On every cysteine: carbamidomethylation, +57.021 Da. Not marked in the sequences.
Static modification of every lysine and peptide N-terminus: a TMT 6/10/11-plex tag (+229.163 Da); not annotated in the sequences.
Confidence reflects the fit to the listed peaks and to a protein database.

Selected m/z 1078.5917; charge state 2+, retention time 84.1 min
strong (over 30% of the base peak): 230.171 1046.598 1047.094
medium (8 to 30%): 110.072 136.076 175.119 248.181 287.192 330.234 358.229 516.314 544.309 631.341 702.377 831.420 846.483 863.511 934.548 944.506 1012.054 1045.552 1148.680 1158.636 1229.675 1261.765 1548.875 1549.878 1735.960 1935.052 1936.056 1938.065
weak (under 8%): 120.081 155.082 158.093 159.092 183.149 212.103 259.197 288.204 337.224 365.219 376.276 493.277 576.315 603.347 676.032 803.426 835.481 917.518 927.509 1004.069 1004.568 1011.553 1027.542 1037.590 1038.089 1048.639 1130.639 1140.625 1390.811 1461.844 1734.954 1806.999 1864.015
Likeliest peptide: GAWSAELTLAPGPLQM(+15.99)LR
Confidence: firm
Lower-ranked matches: none
PTMs: oxidation on M16
Formula: C94[13C]4H159N24[15N]O27S
Monoisotopic mass: 2155.1663 Da
Mass error: +1.2 ppm
Explained intensity: 62%
Bond coverage: 12 of 17
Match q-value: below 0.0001
Source protein: 3-isopropylmalate dehydratase small subunit (Synpcc7942_2548, Q31K41)
Residues: 150-167
Taxon: Synechococcus elongatus
Peak labels:
158.093 → y1-NH3
159.092 → imm. W
175.119 → y1
230.171 → intact tag
259.197 → a1
287.192 → b1
288.204 → y2
330.234 → a2
358.229 → b2
365.219 → internal-PGPL
493.277 → internal-PGPLQ
516.314 → a3
544.309 → b3
603.347 → a4
631.341 → b4
702.377 → b5
803.426 → a6
831.420 → b6
863.511 → y8-CH4SO
927.509 → y8
934.548 → y9-CH4SO
944.506 → b7
1027.542 → b8-H2O
1045.552 → b8
1046.598 → parent-CH4SO²⁺
1130.639 → a9
1140.625 → b9-H2O
1148.680 → y11-CH4SO
1158.636 → b9
1229.675 → b10
1261.765 → y12-CH4SO
1390.811 → y13-CH4SO
1461.844 → y14-CH4SO
1548.875 → y15-CH4SO
1549.878 → y15-CH4SO isotope
1734.954 → y16-CH4SO
1735.960 → y16-CH4SO isotope

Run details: The sample was taken from Synechococcus elongatus PCC 7942 = FACHB-805. The study installs and optimizes an orthogonal degron system for inducible, controlled protein degradation in the cyanobacterium Synechococcus elongatus PCC 7942. Proteome-wide effects were assessed by TMT-labelled quantitative proteomics comparing uninduced cultures with cultures induced for 2 h and 4 h, three replicates each, all multiplexed in one run. Sample details: strain: PCC 7942; method: TMT labelling, nanoLC-MS/MS Q Exactive HF-X, HCD DDA; mixed conditions: uninduced, 2 h induced, 4 h induced degron system (3 replicates each). The sample was digested using trypsin.